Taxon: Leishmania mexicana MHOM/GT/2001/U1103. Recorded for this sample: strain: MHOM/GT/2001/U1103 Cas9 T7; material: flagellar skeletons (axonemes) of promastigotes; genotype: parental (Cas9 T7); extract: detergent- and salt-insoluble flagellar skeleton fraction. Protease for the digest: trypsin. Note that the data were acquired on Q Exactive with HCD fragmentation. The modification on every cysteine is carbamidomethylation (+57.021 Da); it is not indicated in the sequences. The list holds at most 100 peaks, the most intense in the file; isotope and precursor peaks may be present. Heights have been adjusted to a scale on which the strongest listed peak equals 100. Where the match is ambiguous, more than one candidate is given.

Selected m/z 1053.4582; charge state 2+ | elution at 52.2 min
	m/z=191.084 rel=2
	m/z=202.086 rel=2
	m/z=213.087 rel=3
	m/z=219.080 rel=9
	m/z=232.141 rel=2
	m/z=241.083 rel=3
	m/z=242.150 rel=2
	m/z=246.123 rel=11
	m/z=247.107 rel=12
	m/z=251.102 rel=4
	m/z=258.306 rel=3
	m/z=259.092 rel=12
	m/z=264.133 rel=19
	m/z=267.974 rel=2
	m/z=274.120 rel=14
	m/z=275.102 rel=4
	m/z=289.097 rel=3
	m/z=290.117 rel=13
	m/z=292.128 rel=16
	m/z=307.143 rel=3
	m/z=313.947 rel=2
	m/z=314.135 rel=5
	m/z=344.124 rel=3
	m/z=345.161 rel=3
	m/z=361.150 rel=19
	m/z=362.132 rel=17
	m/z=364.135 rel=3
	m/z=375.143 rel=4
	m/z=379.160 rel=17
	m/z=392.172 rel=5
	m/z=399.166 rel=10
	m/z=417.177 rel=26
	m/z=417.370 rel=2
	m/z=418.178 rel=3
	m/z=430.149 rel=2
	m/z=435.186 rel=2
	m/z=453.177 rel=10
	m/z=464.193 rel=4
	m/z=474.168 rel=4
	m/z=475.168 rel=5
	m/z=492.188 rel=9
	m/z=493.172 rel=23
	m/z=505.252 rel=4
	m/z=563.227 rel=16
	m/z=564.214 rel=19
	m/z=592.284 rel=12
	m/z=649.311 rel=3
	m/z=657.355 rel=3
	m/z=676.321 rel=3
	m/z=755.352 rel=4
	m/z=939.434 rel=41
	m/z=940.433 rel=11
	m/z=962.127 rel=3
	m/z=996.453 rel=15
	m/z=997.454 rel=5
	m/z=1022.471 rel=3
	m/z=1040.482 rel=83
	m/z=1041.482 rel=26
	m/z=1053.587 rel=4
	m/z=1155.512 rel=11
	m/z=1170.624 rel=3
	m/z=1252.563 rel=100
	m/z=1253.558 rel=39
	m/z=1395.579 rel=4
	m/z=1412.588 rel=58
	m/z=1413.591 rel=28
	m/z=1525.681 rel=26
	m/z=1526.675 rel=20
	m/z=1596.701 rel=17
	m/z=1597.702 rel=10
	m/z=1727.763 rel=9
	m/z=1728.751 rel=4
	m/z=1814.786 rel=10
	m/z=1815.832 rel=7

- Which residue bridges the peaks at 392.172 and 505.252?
  The spacing of 113.080 matches leucine or isoleucine (L/I), whose residue mass is 113.084.

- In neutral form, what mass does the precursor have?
  Evaluating 2 × (m/z − 1.00728) gives 2104.902 Da.

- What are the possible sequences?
  QYSMALCPDTPSYSLCGR
Assignment confidence: 0.99

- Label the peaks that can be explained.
  191.084 SM-CO internal, 213.087 PD internal, 219.080 SM internal, 232.141 y2, 251.102 YS internal, 264.133 a2, 274.120 b2-H2O, 275.102 b2-NH3, 290.117 SMA internal, 292.128 b2, 314.135 PDT internal, 345.161 ALC internal, 361.150 b3-H2O, 362.132 b3-NH3, 375.143 y3-NH3, 379.160 b3, 392.172 y3, 418.178 SLCG internal, 435.186 PSYS internal, 453.177 YSMA internal, 474.168 CPDT internal, 492.188 b4-H2O, 493.172 b4-NH3, 505.252 y4, 563.227 b5-H2O, 564.214 b5-NH3, 592.284 y5, 676.321 b6-H2O, 755.352 y6, 939.434 y8, 940.433 y8 iso1, 1022.471 y9-H2O, 1040.482 y9, 1041.482 y9 iso1, 1155.512 y10, 1252.563 y11, 1253.558 y11 iso1, 1395.579 y12-NH3, 1412.588 y12, 1413.591 y12 iso1, 1525.681 y13, 1526.675 y13 iso1, 1596.701 y14, 1597.702 y14 iso1, 1727.763 y15, 1814.786 y16

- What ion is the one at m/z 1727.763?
  The signal at m/z 1727.763 corresponds to y15, namely the last 15 residues (MALCPDTPSYSLCGR), charge 1+.